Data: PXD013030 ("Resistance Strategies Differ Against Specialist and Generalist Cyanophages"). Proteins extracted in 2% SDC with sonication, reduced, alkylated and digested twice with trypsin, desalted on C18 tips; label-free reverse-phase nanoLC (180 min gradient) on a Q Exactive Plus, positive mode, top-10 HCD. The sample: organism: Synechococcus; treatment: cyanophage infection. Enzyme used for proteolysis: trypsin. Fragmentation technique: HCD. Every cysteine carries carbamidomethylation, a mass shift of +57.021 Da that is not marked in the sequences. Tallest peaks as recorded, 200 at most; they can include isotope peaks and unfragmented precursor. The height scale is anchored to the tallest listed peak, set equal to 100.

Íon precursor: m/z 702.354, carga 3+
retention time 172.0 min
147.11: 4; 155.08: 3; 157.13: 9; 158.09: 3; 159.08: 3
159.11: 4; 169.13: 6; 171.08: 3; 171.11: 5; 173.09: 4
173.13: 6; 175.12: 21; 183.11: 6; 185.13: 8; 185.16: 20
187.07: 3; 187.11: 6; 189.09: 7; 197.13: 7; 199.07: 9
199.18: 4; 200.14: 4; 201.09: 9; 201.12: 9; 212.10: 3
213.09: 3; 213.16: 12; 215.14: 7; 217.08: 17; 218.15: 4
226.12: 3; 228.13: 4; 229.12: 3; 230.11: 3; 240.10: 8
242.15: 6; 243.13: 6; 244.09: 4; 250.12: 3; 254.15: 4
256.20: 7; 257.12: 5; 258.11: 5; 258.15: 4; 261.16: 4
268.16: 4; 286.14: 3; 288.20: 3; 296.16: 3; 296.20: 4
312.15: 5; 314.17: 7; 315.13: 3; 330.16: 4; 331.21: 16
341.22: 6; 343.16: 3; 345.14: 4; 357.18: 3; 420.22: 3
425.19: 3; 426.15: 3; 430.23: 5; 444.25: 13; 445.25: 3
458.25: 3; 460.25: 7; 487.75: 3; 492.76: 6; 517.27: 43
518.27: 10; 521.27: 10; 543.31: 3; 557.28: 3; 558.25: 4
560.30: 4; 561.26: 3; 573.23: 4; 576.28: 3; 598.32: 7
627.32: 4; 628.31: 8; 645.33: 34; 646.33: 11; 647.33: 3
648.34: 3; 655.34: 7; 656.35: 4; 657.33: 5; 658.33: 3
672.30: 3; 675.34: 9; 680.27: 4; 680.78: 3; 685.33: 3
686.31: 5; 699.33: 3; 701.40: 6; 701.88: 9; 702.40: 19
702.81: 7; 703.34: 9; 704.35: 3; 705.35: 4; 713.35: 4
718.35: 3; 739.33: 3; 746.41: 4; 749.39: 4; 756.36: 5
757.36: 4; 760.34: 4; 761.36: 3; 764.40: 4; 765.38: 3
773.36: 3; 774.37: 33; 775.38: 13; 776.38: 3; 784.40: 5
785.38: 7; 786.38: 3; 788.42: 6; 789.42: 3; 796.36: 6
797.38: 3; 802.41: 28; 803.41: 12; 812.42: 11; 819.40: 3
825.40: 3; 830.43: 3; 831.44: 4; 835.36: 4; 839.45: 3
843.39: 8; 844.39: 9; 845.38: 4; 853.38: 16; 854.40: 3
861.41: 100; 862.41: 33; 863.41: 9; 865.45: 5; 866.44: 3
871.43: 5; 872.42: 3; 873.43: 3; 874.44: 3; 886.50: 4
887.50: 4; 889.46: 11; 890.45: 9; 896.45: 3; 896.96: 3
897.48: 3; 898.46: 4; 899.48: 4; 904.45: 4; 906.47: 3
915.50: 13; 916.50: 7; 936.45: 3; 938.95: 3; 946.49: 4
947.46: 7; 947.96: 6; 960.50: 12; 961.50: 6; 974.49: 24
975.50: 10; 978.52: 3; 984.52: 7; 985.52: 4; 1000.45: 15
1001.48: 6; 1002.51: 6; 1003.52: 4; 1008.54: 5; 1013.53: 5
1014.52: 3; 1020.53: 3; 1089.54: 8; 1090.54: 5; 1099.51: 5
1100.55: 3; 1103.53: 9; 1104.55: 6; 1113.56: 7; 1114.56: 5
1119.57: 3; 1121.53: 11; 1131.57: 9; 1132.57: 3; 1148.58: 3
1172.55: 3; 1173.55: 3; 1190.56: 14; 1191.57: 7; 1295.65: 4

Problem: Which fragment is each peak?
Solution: {"158.09": "y(1)-NH3", "159.08": "internal-EG-CO", "173.13": "internal-IS-CO", "175.12": "y(1)", "183.11": "internal-IS-H2O", "185.16": "a(2)", "187.07": "internal-EG", "189.09": "internal-SE-CO", "199.07": "internal-SE-H2O", "201.12": "internal-IS", "213.16": "b(2)", "215.14": "internal-EI-CO", "217.08": "internal-SE", "230.11": "internal-QE-CO", "240.10": "internal-QE-H2O", "242.15": "internal-LQ", "243.13": "internal-EI", "244.09": "internal-GEG", "257.12": "internal-QQ", "258.11": "internal-QE", "286.14": "internal-EGV", "312.15": "internal-ISE-H2O", "315.13": "internal-QEG", "330.16": "internal-ISE", "331.21": "y(3)", "341.22": "b(3)", "343.16": "internal-GEGV", "345.14": "internal-SEQ", "460.25": "y(4)", "487.75": "y(9)²⁺", "517.27": "y(5)", "518.27": "y(5) M+1", "598.32": "b(5)", "627.32": "y(6)-H2O", "628.31": "y(6)-NH3", "645.33": "y(6)", "646.33": "y(6) M+1", "647.33": "y(6) M+2", "655.34": "b(6)", "756.36": "y(7)-H2O", "757.36": "y(7)-H2O M+1", "774.37": "y(7)", "775.38": "y(7) M+1", "776.38": "y(7) M+2", "784.40": "b(7)-H2O", "785.38": "b(7)-NH3", "786.38": "b(7)-NH3 M+1", "802.41": "b(7)", "803.41": "b(7) M+1", "843.39": "y(8)-H2O", "844.39": "y(8)-NH3", "845.38": "y(8)-NH3 M+1", "861.41": "y(8)", "862.41": "y(8) M+1", "863.41": "y(8) M+2", "887.50": "a(8)", "897.48": "b(8)-H2O", "898.46": "b(8)-NH3", "915.50": "b(8)", "916.50": "b(8) M+1", "974.49": "y(9)", "975.50": "y(9) M+1", "984.52": "b(9)-H2O", "985.52": "b(9)-H2O M+1", "1103.53": "y(10)", "1104.55": "y(10) M+1", "1113.56": "b(10)-H2O", "1114.56": "b(10)-H2O M+1", "1131.57": "b(10)", "1132.57": "b(10) M+1", "1172.55": "y(11)-H2O", "1173.55": "y(11)-H2O M+1", "1190.56": "y(11)", "1191.57": "y(11) M+1"}

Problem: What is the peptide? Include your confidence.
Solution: VLQQEGFISEISEQGEGVR [very strong]